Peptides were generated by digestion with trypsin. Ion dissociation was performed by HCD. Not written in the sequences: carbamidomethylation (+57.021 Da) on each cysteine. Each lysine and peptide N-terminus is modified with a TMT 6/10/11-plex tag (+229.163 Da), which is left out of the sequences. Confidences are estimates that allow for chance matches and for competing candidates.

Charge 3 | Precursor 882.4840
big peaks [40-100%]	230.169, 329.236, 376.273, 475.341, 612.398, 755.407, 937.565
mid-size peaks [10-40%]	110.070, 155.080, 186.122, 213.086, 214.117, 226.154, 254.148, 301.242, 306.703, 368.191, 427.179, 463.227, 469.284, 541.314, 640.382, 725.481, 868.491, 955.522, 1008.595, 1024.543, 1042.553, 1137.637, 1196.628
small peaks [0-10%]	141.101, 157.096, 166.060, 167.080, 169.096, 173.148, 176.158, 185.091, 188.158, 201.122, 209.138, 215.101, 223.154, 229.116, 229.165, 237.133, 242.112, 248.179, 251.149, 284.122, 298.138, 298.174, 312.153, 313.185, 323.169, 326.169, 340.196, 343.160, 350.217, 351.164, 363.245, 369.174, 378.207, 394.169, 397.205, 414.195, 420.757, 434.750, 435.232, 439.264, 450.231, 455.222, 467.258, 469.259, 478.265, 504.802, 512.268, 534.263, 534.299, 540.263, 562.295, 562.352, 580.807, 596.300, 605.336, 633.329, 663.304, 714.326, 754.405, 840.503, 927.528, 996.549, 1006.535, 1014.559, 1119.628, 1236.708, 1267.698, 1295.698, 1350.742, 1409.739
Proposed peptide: VPDVDISSPGVNVEAPDIHVK
Estimated confidence: 99%
Close rivals: none
Precursor error: -6.7 ppm | Share of listed intensity explained: 90% | Neutral mass: 2644.430 Da
Assigned peaks: imm. H at 110.070; internal-AP-CO at 141.101; internal-PG at 155.080; internal-GV at 157.096; internal-SP-H2O at 167.080; internal-AP at 169.096; internal-SP at 185.091; internal-VN-CO at 186.122; internal-IS at 201.122; internal-HV-CO at 209.138; internal-PD at 213.086; internal-VN at 214.117; internal-DV at 215.101; internal-IH-CO at 223.154; internal-DI at 229.116; cleaved tag at 230.169; internal-HV at 237.133; internal-SPG at 242.112; internal-IH at 251.149; internal-PGV at 254.148; internal-APD at 284.122; internal-EAP at 298.138; a1 at 301.242; y3²⁺ at 306.703; internal-PDV at 312.153; internal-VNV at 313.185; internal-PDI at 326.169; b1 at 329.236; internal-NVE at 343.160; internal-IHV at 350.217; y4²⁺ at 363.245; internal-PGVN at 368.191; y1 at 376.273; internal-VEAP at 397.205; internal-NVEA at 414.195; y5²⁺ at 420.757; internal-PDVD at 427.179; internal-PDIH at 463.227; internal-PGVNV at 467.258; y6²⁺ at 469.284; y2 at 475.341; y7²⁺ at 504.802; internal-PDVDI at 540.263; b3 at 541.314; internal-PDIHV at 562.295; internal-PGVNVE at 596.300; y3 at 612.398; b4 at 640.382; y4 at 725.481; b5 at 755.407; y5 at 840.503; b6 at 868.491; a7 at 927.528; y6 at 937.565; b7 at 955.522; y7 at 1008.595; a8 at 1014.559; b8-H2O at 1024.543; b8 at 1042.553; y8-H2O at 1119.628; y8 at 1137.637; b10 at 1196.628; y9 at 1236.708; a11 at 1267.698; b11 at 1295.698; y10 at 1350.742; b12 at 1409.739